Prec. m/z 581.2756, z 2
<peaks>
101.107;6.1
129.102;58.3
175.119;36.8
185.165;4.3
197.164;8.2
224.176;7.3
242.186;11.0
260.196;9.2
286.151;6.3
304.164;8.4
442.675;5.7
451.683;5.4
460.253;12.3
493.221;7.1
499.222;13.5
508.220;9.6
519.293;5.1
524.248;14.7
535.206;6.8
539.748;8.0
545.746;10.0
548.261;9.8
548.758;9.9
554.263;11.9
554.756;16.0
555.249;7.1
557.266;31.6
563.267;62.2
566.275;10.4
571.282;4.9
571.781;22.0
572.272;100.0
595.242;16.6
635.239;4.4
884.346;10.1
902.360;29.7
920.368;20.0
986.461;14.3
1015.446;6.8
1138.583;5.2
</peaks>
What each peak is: 101.107 a1, 175.119 y1, 224.176 b2-H2O, 242.186 b2, 286.151 y2-H2O, 304.164 y2, 451.683 y8-H2O++, 460.253 y4, 508.220 y9-H2O++, 572.272 parent-H2O++, 595.242 y5-H2O, 902.360 y8-H2O, 920.368 y8, 1015.446 y9-H2O
Best candidate: KISYGEGVER + an aluminium ion in place of three protons (+23.958 Da) (site open) (confidence 40%)
Neutral mass: 1160.537 Da

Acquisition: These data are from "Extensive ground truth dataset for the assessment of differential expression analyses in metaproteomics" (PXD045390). Digestion was done with trypsin. Mass spectrometer Orbitrap Exploris 480, fragmentation HCD.